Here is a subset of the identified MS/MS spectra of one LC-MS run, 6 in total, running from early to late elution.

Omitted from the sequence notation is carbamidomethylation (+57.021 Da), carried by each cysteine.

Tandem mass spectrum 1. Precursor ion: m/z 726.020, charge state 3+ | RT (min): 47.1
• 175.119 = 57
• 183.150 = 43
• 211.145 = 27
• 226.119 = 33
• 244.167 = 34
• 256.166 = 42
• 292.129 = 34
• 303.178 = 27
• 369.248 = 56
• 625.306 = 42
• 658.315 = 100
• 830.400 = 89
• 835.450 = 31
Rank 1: GDARPQPLYGQYATPEEQR
Conf.: highly likely
Fragment ions:
175.119: y(1)
303.178: y(2)
658.315: y(5)
830.400: y(7)
625.306: b(6)
835.450: b(8)
183.150: int. PL-CO
211.145: int. PL
226.119: int. PQ
292.129: int. QY

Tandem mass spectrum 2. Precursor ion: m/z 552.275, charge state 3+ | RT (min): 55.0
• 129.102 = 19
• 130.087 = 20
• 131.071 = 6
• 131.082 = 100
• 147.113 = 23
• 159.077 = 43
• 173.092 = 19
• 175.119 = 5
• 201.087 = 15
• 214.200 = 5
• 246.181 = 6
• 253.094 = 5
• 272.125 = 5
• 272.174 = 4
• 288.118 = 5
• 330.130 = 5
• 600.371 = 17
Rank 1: SAEAEAIDHMPASVVK
Conf.: highly likely
Fragment ions:
147.113: y(1)
246.181: y(2)
600.371: y(6)
159.077: b(2)
288.118: b(3)
129.102: y(1)-H2O
130.087: y(1)-NH3
131.082: a(2)
173.092: int. AE-CO
201.087: int. AE
253.094: int. DH
272.125: int. AEA
330.130: int. EAE

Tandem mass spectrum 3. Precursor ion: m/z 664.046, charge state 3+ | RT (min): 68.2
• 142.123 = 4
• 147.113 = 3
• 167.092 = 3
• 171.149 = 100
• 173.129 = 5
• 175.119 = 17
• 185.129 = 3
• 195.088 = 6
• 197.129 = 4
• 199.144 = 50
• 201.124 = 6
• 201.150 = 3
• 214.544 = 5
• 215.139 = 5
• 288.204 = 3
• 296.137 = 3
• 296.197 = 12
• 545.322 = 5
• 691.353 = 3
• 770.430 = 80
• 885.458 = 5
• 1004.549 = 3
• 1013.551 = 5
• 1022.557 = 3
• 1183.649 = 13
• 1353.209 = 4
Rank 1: VVLTVTGHGLKDPQWALR
Conf.: highly likely
Fragment ions:
175.119: y(1)
288.204: y(2)
545.322: y(4)
770.430: y(6)
885.458: y(7)
1013.551: y(8)
1183.649: y(10)
199.144: b(2)
171.149: a(2)
167.092: int. GH-CO
173.129: int. TV-CO
185.129: int. AL
195.088: int. GH
197.129: int. LT-H2O
201.124: int. TV
215.139: int. LT
296.137: int. TGH

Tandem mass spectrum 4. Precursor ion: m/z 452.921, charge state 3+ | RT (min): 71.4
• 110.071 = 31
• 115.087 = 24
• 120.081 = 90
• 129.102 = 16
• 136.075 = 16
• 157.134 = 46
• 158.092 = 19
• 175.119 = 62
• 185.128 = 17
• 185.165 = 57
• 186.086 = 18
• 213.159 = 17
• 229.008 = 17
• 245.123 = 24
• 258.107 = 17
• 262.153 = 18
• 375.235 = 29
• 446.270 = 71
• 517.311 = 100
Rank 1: VIGQEEAIAALSR
Conf.: almost certain
Fragment ions:
175.119: y(1)
262.153: y(2)
375.235: y(3)
446.270: y(4)
517.311: y(5)
213.159: b(2)
158.092: y(1)-NH3
245.123: y(2)-NH3
185.165: a(2)
157.134: int. AI-CO
185.128: int. AI
186.086: int. GQ
258.107: int. QE

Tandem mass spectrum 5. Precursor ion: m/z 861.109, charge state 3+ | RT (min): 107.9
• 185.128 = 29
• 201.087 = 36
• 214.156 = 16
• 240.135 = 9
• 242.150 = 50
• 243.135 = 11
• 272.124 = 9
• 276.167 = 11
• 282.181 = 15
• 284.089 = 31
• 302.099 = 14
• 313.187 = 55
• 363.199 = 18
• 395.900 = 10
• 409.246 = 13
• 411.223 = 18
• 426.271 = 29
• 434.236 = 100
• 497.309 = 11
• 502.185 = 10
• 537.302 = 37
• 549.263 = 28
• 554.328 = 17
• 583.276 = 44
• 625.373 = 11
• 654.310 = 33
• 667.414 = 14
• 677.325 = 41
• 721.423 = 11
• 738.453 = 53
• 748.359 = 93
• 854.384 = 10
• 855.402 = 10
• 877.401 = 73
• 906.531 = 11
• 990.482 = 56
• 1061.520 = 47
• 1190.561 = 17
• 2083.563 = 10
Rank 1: QLALQIAPAIEGDAEALEAQDASTR
Conf.: almost certain
Fragment ions:
276.167: y(2)
363.199: y(3)
434.236: y(4)
549.263: y(5)
677.325: y(6)
748.359: y(7)
877.401: y(8)
990.482: y(9)
1061.520: y(10)
1190.561: y(11)
242.150: b(2)
313.187: b(3)
426.271: b(4)
554.328: b(5)
667.414: b(6)
738.453: b(7)
409.246: b(4)-NH3
537.302: b(5)-NH3
721.423: b(7)-NH3
214.156: a(2)
185.128: int. LA
201.087: int. AE
240.135: int. APA
243.135: int. IE
272.124: int. AEA
282.181: int. IAP
284.089: int. EGD-H2O
302.099: int. EGD
411.223: int. PAIE
583.276: int. PAIEGD

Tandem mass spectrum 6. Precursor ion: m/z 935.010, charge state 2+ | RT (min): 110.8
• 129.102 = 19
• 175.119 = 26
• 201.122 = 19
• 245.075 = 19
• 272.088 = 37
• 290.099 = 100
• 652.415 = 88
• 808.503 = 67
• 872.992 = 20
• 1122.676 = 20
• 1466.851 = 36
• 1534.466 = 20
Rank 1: SSDIPTFAELGVPAPLVR
Conf.: highly likely
Fragment ions:
175.119: y(1)
652.415: y(6)
808.503: y(8)
1466.851: y(14)
290.099: b(3)
272.088: b(3)-H2O

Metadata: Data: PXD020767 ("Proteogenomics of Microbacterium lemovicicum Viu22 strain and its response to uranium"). Sample from Microbacterium sp. LEw-1055. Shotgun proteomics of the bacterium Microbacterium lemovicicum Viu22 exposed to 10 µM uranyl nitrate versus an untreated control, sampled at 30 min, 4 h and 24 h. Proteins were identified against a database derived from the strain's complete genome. Conditions of this sample: strain: Viu22. The proteins were cleaved with trypsin. Instrument = Q Exactive HF.